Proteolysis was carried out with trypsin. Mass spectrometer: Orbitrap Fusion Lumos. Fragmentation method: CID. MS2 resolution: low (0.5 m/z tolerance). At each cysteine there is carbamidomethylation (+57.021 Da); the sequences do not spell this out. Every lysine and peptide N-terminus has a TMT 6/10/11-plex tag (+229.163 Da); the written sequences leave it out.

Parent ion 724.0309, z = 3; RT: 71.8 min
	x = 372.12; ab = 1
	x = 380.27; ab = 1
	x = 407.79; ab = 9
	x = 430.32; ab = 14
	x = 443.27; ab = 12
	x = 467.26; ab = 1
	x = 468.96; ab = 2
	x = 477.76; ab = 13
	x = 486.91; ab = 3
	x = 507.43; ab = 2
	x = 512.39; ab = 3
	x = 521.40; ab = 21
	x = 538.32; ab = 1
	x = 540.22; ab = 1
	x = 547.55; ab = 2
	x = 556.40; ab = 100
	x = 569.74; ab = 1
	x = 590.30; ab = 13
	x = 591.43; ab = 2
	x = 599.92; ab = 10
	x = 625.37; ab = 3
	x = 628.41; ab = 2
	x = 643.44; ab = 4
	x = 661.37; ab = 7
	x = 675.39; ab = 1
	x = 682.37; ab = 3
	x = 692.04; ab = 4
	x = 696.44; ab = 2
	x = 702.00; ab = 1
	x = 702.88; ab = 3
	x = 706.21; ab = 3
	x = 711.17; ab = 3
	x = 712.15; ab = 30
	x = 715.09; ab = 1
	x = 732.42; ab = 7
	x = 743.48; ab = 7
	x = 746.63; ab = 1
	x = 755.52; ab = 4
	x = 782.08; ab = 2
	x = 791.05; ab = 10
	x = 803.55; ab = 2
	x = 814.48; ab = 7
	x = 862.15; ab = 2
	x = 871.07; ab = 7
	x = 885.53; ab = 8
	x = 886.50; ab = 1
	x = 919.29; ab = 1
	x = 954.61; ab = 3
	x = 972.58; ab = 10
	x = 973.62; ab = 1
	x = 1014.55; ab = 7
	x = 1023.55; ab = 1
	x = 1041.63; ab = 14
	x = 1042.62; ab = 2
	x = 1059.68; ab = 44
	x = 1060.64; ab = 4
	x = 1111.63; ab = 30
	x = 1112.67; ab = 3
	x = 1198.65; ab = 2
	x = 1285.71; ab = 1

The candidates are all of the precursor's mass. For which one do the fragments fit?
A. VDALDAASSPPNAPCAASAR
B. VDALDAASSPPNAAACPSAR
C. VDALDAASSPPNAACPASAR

Which one? B, VDALDAASSPPNAAACPSAR. Matches among the b and y ions: 16 for A, 19 for B and 17 for C.

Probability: 0.99
Fragment matches: y4 at 430.32, y5 at 590.30, y6 at 661.37, y7 at 732.42, y8 at 803.55, y10 at 1014.55, y11 at 1111.63, y11 2+ at 556.40, y12 at 1198.65, y12 2+ at 599.92, b5 at 743.48, b6 at 814.48, b6 2+ at 407.79, b7 at 885.53, b7 2+ at 443.27, b8 at 972.58, b9 at 1059.68, b14 2+ at 755.52, b15 2+ at 791.05, b16 2+ at 871.07, b9-H2O at 1041.63, y5 M+1 at 591.43, b7 M+1 at 886.50, b8 M+1 at 973.62, b9-H2O M+1 at 1042.62, b9 M+1 at 1060.64, y11 M+1 at 1112.67